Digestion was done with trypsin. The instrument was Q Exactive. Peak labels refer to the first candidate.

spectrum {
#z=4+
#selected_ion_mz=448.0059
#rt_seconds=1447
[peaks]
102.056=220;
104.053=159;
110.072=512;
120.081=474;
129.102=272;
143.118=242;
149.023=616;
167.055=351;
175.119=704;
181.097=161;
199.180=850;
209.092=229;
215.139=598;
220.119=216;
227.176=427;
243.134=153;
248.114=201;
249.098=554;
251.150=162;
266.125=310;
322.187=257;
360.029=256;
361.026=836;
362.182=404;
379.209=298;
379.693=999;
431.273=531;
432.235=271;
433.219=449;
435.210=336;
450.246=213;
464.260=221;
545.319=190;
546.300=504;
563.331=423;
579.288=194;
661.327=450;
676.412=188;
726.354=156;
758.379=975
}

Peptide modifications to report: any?
No, there is none to report.

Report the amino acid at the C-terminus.
That is arginine (R).

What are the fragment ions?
[(175.119, "y1"), (431.273, "y3"), (546.300, "y4"), (661.327, "y5"), (758.379, "y6"), (379.693, "y6++"), (266.125, "b2"), (379.209, "b3"), (450.246, "b4"), (563.331, "b5"), (676.412, "b6"), (435.210, "y7-H2O++"), (248.114, "b2-H2O"), (249.098, "b2-NH3"), (362.182, "b3-NH3"), (432.235, "b4-H2O"), (433.219, "b4-NH3"), (545.319, "b5-H2O"), (199.180, "internal-LL-CO"), (215.139, "internal-LE-CO"), (227.176, "internal-LL"), (243.134, "internal-LE"), (251.150, "internal-HL"), (322.187, "internal-HLA"), (102.056, "imm E"), (110.072, "imm H")]

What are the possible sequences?
QHLALLLLEPDDQKR (firm)